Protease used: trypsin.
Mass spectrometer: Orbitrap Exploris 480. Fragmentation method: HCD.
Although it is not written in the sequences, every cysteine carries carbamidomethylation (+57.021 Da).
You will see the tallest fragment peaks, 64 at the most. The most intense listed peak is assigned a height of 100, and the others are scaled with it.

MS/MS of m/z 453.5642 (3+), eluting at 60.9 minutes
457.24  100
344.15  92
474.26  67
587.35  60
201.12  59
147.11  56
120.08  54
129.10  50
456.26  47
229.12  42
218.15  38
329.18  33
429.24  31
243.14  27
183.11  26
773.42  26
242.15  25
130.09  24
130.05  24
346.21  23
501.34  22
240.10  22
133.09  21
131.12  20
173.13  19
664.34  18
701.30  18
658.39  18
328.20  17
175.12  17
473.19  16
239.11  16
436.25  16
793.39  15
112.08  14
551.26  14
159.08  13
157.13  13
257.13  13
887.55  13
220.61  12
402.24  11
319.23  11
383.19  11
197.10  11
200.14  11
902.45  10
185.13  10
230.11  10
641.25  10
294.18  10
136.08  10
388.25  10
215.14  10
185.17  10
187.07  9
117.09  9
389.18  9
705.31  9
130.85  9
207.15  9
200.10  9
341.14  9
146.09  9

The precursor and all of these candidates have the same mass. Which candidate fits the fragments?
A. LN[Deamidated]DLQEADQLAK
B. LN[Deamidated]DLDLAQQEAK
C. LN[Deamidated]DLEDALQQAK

C, which is LN[Deamidated]DLEDALQQAK.

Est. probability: 98%
Explained peaks:
y4-NH3 457.24
b3 344.15
y4 474.26
y5 587.35
a2 201.12
y1 147.11
y1-H2O 129.10
y4-H2O 456.26
b2 229.12
y2 218.15
y3-NH3 329.18
int LE 243.14
y7 773.42
int LQ 242.15
y1-NH3 130.09
y3 346.21
b6 701.30
y6 658.39
y3-H2O 328.20
int N[Deamidated]DLE 473.19
int DA-CO 159.08
int AL-CO 157.13
int QQ 257.13
y2-H2O 200.14
y8 902.45
int AL 185.13
y5++ 294.18
int LE-CO 215.14
int DA 187.07
int QA 200.10